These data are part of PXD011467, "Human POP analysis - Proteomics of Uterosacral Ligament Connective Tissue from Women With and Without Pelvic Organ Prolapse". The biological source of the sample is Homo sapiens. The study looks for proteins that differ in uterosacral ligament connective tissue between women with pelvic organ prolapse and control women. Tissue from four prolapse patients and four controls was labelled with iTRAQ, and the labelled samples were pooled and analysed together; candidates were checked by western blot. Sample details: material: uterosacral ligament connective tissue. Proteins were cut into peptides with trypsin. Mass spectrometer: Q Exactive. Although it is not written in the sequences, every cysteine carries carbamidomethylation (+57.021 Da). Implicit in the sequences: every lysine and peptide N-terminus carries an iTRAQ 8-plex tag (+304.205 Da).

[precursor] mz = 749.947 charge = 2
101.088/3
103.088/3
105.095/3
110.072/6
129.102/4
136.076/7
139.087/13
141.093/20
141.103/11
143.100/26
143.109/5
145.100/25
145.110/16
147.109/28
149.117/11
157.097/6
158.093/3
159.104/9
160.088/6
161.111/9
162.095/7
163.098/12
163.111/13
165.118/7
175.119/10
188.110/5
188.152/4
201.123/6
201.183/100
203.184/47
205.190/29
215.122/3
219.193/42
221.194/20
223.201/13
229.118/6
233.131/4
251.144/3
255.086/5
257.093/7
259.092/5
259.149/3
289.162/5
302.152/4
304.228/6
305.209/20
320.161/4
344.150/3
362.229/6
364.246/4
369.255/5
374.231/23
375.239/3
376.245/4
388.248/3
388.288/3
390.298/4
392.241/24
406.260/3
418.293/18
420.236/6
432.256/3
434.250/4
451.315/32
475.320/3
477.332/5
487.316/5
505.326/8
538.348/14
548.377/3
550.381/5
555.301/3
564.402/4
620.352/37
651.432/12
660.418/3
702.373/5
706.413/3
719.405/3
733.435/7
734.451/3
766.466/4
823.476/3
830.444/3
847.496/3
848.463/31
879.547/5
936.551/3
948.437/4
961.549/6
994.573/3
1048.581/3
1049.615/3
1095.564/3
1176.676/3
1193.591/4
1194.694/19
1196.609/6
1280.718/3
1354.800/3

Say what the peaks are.
451.315 y1; 538.348 y2; 651.432 y3; 766.466 y4; 879.547 y5; 994.573 y6; 392.241 b1; 505.326 b2; 620.352 b3; 733.435 b4; 848.463 b5; 961.549 b6; 1048.581 b7; 487.316 b2-H2O; 830.444 b5-H2O; 364.246 a1; 477.332 a2; 305.209 whole tag

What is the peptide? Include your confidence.
SLDLDISK (0.99)

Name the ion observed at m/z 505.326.
m/z 505.326 is due to b2, that is, the first 2 residues (SL), charge 1+.

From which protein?
3-ketoacyl-CoA thiolase, mitochondrial (ACAA2, P42765), residues 333 to 340.